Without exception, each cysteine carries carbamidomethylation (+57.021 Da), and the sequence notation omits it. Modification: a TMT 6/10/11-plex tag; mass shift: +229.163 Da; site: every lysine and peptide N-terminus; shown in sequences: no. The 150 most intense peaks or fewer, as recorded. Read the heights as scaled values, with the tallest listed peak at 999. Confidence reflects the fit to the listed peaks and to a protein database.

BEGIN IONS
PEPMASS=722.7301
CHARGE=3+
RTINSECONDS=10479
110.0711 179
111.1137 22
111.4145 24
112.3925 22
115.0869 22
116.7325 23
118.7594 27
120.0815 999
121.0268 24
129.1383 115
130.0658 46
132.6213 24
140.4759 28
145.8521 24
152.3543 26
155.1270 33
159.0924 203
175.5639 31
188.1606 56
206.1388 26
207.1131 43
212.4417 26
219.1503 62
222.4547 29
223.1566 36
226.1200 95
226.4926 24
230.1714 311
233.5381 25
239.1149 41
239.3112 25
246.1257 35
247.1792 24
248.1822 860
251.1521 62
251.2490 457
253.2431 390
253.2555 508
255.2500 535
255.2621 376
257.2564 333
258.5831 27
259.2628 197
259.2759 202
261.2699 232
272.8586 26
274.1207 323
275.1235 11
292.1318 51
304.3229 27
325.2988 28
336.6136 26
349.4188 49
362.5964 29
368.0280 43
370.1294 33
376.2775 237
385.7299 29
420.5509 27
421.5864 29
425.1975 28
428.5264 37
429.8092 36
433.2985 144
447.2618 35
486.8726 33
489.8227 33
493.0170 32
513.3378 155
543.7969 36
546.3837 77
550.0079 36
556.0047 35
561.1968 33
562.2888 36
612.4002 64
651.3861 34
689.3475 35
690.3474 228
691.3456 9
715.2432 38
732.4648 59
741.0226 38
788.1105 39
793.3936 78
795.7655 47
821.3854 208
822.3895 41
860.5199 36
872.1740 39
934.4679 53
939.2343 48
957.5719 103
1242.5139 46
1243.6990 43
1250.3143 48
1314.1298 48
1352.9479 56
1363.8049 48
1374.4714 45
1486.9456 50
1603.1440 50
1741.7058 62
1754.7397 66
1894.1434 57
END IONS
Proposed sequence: GGMSQMIQFPQWLGK
Chance of being right: 0.99
Modifications: only the fixed ones | Formula: C93[13C]8H158N22[15N]2O24S2 | Monoisotopic mass: 2165.1531 Da | Backbone bonds with an ion: 10 of 14 | Observed mass: 2165.168 Da | Order taken from the database: G1-S4, Q8-F9
Peaks accounted for: 120.08 -> immonium F, 129.14 -> reporter, 159.09 -> immonium W, 230.17 -> tag ion, 376.28 -> y1, 433.30 -> y2, 447.26 -> a3, 546.38 -> y3, 562.29 -> b4, 690.35 -> b5, 691.35 -> b5 M+1, 732.46 -> y4, 793.39 -> a6, 821.39 -> b6, 822.39 -> b6 M+1, 860.52 -> y5, 934.47 -> b7, 957.57 -> y6

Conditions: Source species: Mytilus galloprovincialis. Protein extraction, acetone precipitation, TCEP reduction, iodoacetamide alkylation, trypsin digestion, TMT10plex labelling, multiplexing and pre-fractionation into 8 fractions; LC-ESI-MS/MS on an LTQ Orbitrap Elite. Recorded for this sample: material: oocytes; multiplexed conditions: seawater control, DMSO 1.5 M, ethylene glycol 1.5 M, each cryoprotectant with flash freezing or monitored slow freezing; fraction: 8. Digested with trypsin. Acquired on LTQ Orbitrap Elite.